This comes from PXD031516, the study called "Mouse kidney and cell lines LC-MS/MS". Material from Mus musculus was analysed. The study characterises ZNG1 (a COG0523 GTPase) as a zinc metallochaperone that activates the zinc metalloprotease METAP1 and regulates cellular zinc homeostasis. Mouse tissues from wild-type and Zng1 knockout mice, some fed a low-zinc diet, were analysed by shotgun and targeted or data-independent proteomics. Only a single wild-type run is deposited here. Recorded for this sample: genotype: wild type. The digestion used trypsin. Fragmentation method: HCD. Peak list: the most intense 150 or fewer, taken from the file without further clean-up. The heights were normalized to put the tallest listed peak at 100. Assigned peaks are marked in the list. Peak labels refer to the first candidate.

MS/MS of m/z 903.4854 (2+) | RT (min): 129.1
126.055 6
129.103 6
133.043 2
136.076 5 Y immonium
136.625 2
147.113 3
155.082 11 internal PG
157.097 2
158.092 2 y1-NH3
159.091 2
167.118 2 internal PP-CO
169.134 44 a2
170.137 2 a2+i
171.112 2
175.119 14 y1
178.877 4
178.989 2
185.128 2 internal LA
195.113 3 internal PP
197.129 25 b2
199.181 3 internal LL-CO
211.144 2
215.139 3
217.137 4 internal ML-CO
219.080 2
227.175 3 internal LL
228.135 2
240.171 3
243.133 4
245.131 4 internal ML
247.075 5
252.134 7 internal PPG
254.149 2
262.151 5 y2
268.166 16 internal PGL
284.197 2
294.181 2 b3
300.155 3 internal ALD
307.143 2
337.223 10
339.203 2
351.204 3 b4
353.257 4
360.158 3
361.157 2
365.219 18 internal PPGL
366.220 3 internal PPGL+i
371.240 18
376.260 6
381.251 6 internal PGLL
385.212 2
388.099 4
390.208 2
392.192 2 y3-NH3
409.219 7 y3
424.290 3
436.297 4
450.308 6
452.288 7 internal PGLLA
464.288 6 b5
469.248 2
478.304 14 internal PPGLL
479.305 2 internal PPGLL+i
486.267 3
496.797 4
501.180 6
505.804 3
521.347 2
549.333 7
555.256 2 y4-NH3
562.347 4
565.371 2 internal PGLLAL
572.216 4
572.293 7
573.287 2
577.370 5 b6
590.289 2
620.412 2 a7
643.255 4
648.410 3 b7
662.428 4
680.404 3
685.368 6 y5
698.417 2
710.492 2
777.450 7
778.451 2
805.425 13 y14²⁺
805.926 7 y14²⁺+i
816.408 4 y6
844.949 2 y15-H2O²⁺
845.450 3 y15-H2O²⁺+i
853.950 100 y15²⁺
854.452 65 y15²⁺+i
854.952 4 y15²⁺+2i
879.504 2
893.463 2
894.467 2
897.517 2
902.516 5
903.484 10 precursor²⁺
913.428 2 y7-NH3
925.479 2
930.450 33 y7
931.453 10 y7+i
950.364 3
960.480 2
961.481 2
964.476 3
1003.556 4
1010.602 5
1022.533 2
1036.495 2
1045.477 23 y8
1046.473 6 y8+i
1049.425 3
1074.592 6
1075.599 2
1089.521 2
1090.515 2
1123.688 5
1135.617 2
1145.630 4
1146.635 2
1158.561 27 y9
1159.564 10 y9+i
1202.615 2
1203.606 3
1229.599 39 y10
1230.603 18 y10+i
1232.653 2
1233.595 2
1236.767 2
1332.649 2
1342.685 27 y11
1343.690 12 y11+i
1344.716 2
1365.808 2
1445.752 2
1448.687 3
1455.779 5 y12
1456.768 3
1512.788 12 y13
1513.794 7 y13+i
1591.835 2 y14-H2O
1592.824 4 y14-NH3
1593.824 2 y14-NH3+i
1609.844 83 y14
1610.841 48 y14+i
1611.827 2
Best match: VPPGLLALDNMLYFSR - 99%
Modifications: none | Chemical formula: C84H132N20O22S | Theoretical neutral mass: 1804.9546 Da | Bond coverage: 14 of 15 | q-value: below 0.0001 | From protein: Engulfment and cell motility protein 3 (Elmo3, Q8BYZ7) | Residues: 361-376 | Residues whose order the peaks leave open: L12-Y13
Looks chimeric with: GLLRPSTATLLLEAQAATGFLVDPVR [z=3] - b2 171.11, b3 284.20, y3 371.24, y4 486.27, y6 698.42, b9 897.52, y8 902.52, y9 1003.56, b10 1010.60, y10 1074.59, b11 1123.69, y11 1145.63, b12 1236.77, b13 1365.81